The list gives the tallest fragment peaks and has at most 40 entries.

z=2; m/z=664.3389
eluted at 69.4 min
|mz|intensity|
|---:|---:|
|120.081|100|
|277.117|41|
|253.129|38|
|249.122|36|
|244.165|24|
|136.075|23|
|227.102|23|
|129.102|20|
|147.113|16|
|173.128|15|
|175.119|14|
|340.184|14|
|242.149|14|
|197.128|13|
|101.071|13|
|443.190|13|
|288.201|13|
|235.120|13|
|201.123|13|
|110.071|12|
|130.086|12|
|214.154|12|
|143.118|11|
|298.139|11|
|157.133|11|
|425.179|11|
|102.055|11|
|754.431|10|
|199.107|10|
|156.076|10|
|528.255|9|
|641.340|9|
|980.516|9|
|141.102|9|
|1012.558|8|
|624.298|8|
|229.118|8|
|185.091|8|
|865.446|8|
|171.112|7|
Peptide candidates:
1) FEAPEILFQPH: 99%
Elemental formula: C64H90N14O17; Observed mass: 1326.663 Da; Termini: one end was not made by the enzyme; Order not fixed by the main ion series: F1-E2, P4-I6, F8-Q9
Peaks accounted for:
120.081 F immonium
277.117 b2
253.129 y2
249.122 a2
227.102 internal PE
340.184 internal PEI
101.071 Q immonium
235.120 y2-H2O
110.071 H immonium
298.139 internal EAP
102.055 E immonium
199.107 internal PE-CO
156.076 y1
528.255 y4
641.340 y5
980.516 y8
865.446 y7-H2O

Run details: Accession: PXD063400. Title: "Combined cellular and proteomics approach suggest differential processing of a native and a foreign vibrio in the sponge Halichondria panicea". Sample conditions: organism: Halichondria panicea; material: dissociated sponge cells. Protease used: trypsin. Instrument: Q Exactive Plus, HCD.